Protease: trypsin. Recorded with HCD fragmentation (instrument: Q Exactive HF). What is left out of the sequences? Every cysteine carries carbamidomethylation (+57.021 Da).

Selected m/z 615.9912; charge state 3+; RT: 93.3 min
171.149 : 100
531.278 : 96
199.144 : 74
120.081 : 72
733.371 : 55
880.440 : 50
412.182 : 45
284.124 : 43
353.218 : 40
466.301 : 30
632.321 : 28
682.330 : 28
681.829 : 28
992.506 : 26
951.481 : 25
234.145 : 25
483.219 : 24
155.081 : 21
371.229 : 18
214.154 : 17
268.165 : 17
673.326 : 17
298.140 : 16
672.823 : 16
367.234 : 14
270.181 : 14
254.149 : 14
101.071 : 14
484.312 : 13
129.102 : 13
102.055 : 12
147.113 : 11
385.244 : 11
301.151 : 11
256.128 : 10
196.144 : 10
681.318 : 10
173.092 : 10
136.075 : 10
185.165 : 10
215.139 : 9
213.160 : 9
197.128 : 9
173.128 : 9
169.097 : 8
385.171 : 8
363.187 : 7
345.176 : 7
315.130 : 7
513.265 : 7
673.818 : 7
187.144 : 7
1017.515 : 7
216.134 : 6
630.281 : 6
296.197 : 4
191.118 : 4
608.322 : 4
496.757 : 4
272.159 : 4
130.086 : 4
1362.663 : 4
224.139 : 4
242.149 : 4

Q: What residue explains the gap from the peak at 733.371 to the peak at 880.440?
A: The step is 147.069; phenylalanine (F) has residue mass 147.068 and matches it.

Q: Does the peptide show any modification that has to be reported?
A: Negative.

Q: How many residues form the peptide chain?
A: The peptide is 18 residues long.

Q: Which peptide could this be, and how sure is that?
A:
#1 IVATIPGDQAFTTPAESK (prob. 0.99)

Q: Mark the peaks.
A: Imm-Q (101.071); Imm-E (102.055); Imm-F (120.081); y1-H2O (129.102); y1-NH3 (130.086); y1 (147.113); y3-H2O++ (173.092); a2 (185.165); b2 (213.160); y2-H2O (216.134); y2 (234.145); internal VAT-H2O (254.149); internal IPG (268.165); internal VAT (272.159); internal PAE (298.140); internal DQA (315.130); y3-H2O (345.176); y3 (363.187); b4-H2O (367.234); internal PAES (385.171); b4 (385.244); y5-H2O (513.265); y5 (531.278); y6 (632.321); y7 (733.371); y8 (880.440); y9 (951.481)

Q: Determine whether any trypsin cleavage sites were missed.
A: Zero.

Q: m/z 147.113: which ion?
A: The peak at m/z 147.113 is assigned to y1, which represents the last residue (K), charge 1+.

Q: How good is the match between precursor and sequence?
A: Expected m/z 615.9913; deviation -0.1 ppm.

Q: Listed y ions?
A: y1, y2, y3, y5, y6, y7, y8 and y9.